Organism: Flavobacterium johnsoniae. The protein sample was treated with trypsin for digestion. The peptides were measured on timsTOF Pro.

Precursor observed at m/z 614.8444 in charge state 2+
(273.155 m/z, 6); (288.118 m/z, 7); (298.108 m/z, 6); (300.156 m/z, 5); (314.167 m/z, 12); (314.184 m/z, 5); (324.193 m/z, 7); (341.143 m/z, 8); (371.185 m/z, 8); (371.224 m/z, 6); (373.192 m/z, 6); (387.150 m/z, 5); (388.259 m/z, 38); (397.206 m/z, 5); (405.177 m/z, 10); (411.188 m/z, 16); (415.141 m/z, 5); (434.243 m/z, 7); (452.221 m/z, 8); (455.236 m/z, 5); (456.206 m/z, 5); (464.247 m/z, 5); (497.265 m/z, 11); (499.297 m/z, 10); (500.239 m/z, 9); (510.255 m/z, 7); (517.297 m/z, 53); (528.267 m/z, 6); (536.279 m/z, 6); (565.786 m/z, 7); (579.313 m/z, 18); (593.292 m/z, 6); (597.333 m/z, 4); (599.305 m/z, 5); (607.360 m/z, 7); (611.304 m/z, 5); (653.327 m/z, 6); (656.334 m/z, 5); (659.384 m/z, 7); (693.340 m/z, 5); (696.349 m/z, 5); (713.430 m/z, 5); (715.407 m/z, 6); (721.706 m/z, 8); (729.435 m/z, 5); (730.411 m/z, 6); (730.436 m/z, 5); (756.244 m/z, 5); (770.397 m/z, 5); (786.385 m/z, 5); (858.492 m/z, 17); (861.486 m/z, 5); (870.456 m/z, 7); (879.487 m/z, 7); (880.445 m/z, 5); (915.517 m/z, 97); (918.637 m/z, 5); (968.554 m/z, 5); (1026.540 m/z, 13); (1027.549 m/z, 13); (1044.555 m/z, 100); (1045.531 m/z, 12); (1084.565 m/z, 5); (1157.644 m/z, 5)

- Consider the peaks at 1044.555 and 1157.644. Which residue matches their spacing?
  The gap is 113.089, which matches leucine or isoleucine (L/I), residue mass 113.084.

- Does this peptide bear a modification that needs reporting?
  No, nothing to report.

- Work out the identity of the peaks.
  {"388.259": "y3 +QIK", "517.297": "y4 +E", "858.492": "y7 +ELV", "915.517": "y8 +G", "1044.555": "y9 +E", "1157.644": "y10 +L", "579.313": "y10++", "314.167": "b3 +ALE", "500.239": "b5 +GE", "371.224": "y3-NH3", "499.297": "y4-H2O", "1026.540": "y9-H2O", "1027.549": "y9-NH3", "300.156": "int(LEG)"}

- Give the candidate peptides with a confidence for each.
  ALEGELVEQIK (0.99)

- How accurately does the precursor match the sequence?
  Taking 614.8428 as the calculated m/z, the error equals +2.6 ppm.

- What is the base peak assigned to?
  At m/z 1044.555 the ion is y9, which denotes the last 9 residues (EGELVEQIK), charge 1+.

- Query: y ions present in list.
  y3, y4, y7, y8, y9 and y10.

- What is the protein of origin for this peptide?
  Glyceraldehyde-3-phosphate dehydrogenase (SAMN05444388_102659, A0A1M5JR67), residues 405 to 415; number of other genes with the same peptide: 1.